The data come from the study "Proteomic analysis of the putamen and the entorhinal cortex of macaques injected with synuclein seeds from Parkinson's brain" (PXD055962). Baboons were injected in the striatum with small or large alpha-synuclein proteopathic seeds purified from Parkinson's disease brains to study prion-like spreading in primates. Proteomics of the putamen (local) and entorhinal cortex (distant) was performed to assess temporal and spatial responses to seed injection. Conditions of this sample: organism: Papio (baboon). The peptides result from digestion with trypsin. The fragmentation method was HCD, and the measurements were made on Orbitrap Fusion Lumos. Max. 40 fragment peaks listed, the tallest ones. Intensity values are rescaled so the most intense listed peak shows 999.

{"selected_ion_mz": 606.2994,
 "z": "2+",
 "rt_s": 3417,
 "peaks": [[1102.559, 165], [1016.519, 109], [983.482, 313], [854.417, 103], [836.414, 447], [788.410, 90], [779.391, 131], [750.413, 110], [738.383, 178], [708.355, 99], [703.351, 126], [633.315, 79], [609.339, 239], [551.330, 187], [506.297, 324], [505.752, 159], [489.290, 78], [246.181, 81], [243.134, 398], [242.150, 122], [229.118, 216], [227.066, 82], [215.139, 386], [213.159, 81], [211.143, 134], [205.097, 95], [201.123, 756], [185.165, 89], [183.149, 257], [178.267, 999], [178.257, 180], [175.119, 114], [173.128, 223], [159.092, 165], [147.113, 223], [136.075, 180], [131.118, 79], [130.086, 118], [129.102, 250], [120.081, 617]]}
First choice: DIFGASDPYVK, very high
Modified residues: none; Formula: C56H82N12O18; Intensity explained: 43%; Backbone bonds with an ion: 7 of 10; Protein: E3 ubiquitin-protein ligase NEDD4-like (NEDD4L, A0A096MRT0); Order not fixed by the main ion series: D1-I2, S6-D7, P8-Y9
Matched peaks: Imm-F (120.081), y1-H2O (129.102), y1-NH3 (130.086), Imm-Y (136.075), y1 (147.113), a2 (201.123), b2 (229.118), y2 (246.181), y4 (506.297), y6 (708.355), y7 (779.391), y8 (836.414), y9 (983.482)